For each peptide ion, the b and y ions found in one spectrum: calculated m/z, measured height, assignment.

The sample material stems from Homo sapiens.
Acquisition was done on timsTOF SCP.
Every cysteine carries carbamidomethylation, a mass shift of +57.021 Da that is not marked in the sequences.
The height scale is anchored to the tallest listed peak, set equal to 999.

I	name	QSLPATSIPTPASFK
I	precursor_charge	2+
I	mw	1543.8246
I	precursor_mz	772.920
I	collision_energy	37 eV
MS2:
216.098[638] [b2],
294.181[366] [y2],
329.182[588] [b3],
381.213[341] [y3],
452.250[529] [y4],
497.272[569] [b5],
549.303[999] [y5],
598.320[574] [b6],
650.351[425] [y6],
685.352[321] [b7],
747.404[559] [y7],
798.436[583] [b8],
860.488[465] [y8],
947.520[321] [y9],
1048.567[445] [y10],
1216.657[490] [y12],
1329.741[99] [y13]

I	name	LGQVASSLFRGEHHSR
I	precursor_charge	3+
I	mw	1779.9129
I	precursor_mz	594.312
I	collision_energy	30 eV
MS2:
299.171[950] [b3],
398.240[318] [b4],
469.277[407] [b5],
513.255[407] [y8++],
613.313[490] [y10++],
656.829[392] [y11++],
692.347[999] [y12++],
722.333[407] [y6],
741.882[480] [y13++],
805.911[543] [y14++],
834.422[612] [y15++]

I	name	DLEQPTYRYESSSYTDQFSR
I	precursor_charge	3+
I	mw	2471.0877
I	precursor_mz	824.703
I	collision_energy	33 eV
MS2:
229.118[371] [b2],
262.151[437] [y2],
358.161[633] [b3],
377.180[798] [y6++],
409.219[171] [y3],
486.219[728] [b4],
502.246[492] [b8++],
537.278[387] [y4],
545.744[422] [y9++],
583.272[377] [b5],
583.777[733] [b9++],
648.299[482] [b10++],
652.305[391] [y5],
684.320[201] [b6],
735.331[326] [b12++],
753.353[251] [y6],
813.363[522] [y13++],
847.383[517] [b7],
860.378[367] [b14++],
894.895[658] [y14++],
910.902[507] [b15++],
916.416[356] [y7],
993.945[999] [y16++],
1003.448[578] [y8],
1003.484[371] [b8],
1057.974[743] [y17++],
1090.480[432] [y9],
1122.496[351] [y18++],
1177.512[346] [y10]

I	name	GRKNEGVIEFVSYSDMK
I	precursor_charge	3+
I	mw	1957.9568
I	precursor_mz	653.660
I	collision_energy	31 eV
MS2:
278.153[421] [y2],
321.670[539] [b6++],
371.204[482] [b7++],
427.746[573] [b8++],
456.268[269] [b4],
480.212[374] [y4],
492.267[595] [b9++],
565.801[999] [b10++],
585.310[413] [b5],
609.789[469] [y10++],
615.336[400] [b11++],
642.332[552] [b6],
643.276[478] [y5],
730.308[951] [y6],
740.383[582] [b13++],
741.400[495] [b7],
783.899[460] [b14++],
829.376[973] [y7],
841.413[513] [b15++],
854.484[365] [b8],
906.933[491] [b16++],
976.444[378] [y8],
983.527[182] [b9],
1105.487[348] [y9],
1218.571[161] [y10]

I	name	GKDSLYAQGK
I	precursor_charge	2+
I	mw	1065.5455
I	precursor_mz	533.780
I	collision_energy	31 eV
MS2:
301.151[507] [b3],
332.193[314] [y3],
388.183[332] [b4],
403.230[584] [y4],
501.267[292] [b5],
566.293[716] [y5],
664.330[267] [b6],
679.377[230] [y6],
735.367[92] [b7],
766.409[602] [y7],
863.426[572] [b8],
881.436[999] [y8]

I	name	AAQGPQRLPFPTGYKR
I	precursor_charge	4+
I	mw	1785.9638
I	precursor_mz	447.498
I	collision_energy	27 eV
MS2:
262.153[761] [y4++],
271.140[43] [b3],
328.162[371] [b4],
361.203[766] [y6++],
466.277[247] [y3],
483.264[438] [y8++],
523.299[271] [y4],
624.346[999] [y5],
721.399[913] [y6],
730.412[528] [y12++],
758.923[371] [y13++],
822.458[338] [b8],
868.468[295] [y7],
965.520[224] [y8]

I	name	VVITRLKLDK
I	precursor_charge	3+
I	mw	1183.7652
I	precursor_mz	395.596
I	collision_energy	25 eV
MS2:
262.140[238] [y2],
375.224[195] [y3],
437.279[412] [y7++],
493.821[999] [y8++],
503.319[215] [y4],
543.356[421] [y9++],
616.403[96] [y5],
772.504[116] [y6],
873.552[439] [y7]

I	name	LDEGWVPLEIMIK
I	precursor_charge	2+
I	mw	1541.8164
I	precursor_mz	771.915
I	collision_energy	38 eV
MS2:
229.118[262] [b2],
260.197[205] [y2],
358.161[521] [b3],
391.237[305] [y3],
415.182[456] [b4],
504.321[327] [y4],
601.262[406] [b5],
633.364[313] [y5],
700.330[288] [b6],
746.448[381] [y6],
843.501[999] [y7],
942.569[259] [y8],
1039.510[119] [b9],
1128.649[79] [y9],
1185.670[241] [y10],
1429.740[140] [y12]

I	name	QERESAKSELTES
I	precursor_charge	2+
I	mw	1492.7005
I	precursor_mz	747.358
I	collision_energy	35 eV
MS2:
336.140[666] [y3],
449.224[685] [y4],
543.252[382] [b4],
578.267[558] [y5],
665.299[881] [y6],
701.321[450] [b6],
793.394[803] [y7],
829.416[470] [b7],
951.463[999] [y9]

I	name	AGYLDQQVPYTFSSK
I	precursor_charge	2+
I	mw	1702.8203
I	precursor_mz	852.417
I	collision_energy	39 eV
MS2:
292.129[75] [b3],
468.245[500] [y4],
569.293[849] [y5],
648.299[999] [b6],
776.357[541] [b7],
829.409[699] [y7],
875.426[450] [b8],
928.477[774] [y8],
972.479[491] [b9],
1056.536[208] [y9],
1184.595[391] [y10]

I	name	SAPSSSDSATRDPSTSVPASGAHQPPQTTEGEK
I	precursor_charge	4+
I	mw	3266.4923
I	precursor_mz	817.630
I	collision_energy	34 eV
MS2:
493.743[377] [y9++],
524.239[330] [b11++],
581.752[570] [b12++],
690.331[586] [y13++],
767.834[659] [b16++],
769.366[345] [y15++],
790.321[277] [b9],
817.369[999] [b17++],
817.892[727] [y16++],
986.479[251] [y9],
1190.044[314] [b25++],
1634.777[220] [y16]